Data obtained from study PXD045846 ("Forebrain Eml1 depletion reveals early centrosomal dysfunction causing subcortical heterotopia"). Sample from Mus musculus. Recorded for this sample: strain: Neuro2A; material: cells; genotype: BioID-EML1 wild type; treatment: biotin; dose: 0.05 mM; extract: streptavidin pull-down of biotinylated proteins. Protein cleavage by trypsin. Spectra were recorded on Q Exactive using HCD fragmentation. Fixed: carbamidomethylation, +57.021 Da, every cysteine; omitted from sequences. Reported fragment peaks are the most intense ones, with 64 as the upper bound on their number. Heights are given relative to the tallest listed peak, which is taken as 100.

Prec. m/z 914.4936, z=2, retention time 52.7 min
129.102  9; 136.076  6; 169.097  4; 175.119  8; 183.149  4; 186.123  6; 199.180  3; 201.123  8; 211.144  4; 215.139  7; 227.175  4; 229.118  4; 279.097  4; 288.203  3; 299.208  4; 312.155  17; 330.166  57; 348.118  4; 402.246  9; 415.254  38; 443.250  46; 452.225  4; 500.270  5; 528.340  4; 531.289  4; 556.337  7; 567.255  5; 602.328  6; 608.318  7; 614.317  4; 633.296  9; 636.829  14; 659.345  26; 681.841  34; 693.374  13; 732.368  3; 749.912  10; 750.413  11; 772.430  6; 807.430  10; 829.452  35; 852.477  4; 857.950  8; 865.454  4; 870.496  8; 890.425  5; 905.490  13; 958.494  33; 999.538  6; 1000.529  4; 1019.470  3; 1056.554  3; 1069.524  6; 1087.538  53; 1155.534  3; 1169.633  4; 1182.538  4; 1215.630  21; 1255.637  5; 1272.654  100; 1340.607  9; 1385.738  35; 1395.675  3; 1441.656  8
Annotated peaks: 175.119 y1 +R | 288.203 y2 +L | 402.246 y3 +N | 531.289 y4 +E | 602.328 y5 +A | 659.345 y6 +G | 772.430 y7 +L | 829.452 y8 +G | 958.494 y9 +E | 1087.538 y10 +E | 1215.630 y11 +K | 608.318 y11^2+ | 1272.654 y12 +G | 636.829 y12^2+ | 1385.738 y13 +I | 693.374 y13^2+ | 749.912 y14^2+ +I | 807.430 y15^2+ +D | 857.950 y16^2+ +T | 215.139 b2 +IT | 330.166 b3 +D | 443.250 b4 +I | 556.337 b5 +I | 870.496 b8 +GKE | 999.538 b9 +E | 500.270 b9^2+ | 1056.554 b10 +G | 1169.633 b11 +L | 1069.524 y10-18 | 1255.637 y12-17 | 312.155 b3-18 | 852.477 b8-18 | 415.254 a4 | 528.340 a5 | 905.490 p-18^2+ | 186.123 internal GK | 199.180 internal II-28 | 201.123 internal DI-28 | 227.175 internal II | 229.118 internal DI | 299.208 internal IGK | 750.413 y14^2+ 13C
Candidates:
1) ITDIIGKEEGLGAENLR [0.99]
Modifications: none
Precursor error: -0.6 ppm
Share of listed intensity explained: 83%
Cleavages seen: 16 of 16
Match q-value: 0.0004
Protein match: Acetyl-CoA carboxylase 1 (Acaca, Q5SWU9)
Location: 1781-1797
Protein's organism: Mus musculus
Observed mass: 1826.973 Da
Order not shown by the fragments: none